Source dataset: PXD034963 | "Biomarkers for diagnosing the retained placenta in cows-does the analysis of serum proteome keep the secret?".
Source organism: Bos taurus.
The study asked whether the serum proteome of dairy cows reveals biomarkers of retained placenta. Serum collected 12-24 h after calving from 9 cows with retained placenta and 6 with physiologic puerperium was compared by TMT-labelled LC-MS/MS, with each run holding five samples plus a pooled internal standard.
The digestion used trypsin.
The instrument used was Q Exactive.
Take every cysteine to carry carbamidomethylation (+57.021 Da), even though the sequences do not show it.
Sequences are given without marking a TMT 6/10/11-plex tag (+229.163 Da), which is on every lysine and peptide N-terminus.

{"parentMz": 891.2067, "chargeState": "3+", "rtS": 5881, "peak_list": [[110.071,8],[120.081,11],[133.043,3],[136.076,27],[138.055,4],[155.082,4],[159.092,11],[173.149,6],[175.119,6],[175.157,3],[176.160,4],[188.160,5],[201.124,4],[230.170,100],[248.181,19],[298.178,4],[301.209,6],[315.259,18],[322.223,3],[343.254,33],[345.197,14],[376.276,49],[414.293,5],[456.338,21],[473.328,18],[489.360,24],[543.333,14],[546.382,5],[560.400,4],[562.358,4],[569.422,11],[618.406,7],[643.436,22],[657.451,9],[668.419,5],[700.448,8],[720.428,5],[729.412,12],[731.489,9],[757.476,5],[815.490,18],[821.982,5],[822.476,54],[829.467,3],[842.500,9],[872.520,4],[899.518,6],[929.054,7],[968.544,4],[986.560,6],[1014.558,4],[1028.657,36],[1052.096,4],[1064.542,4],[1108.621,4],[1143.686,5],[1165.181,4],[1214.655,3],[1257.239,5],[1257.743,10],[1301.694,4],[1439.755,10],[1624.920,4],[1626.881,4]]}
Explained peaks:
- 376.276: y1
- 489.360: y2
- 618.406: y3
- 731.489: y4
- 1028.657: y7
- 1143.686: y8
- 872.520: y11²⁺
- 929.054: y12²⁺
- 986.560: y13²⁺
- 1052.096: y14²⁺
- 1108.621: y15²⁺
- 1165.181: y16²⁺
- 343.254: b1
- 456.338: b2
- 569.422: b3
- 815.490: b5
- 700.448: b8²⁺
- 822.476: b10²⁺
- 315.259: a1
- 201.124: internal TV
- 298.178: internal PTV
- 230.170: whole tag
Peptide candidates:
* ILLMDLNKEDPTVLELK (high, 99%)
Chemical formula: C113[13C]12H214N23[15N]3O34S
Calculated mass: 2670.5850 Da
Mass error: +5.0 ppm
Matched intensity: 57%
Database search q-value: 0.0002
Protein: Paraoxonase (PON1, Q2KIW1)
Species: Bos taurus
Measured neutral mass: 2670.598 Da
Order not shown by the fragments: N7-K8, P11-V13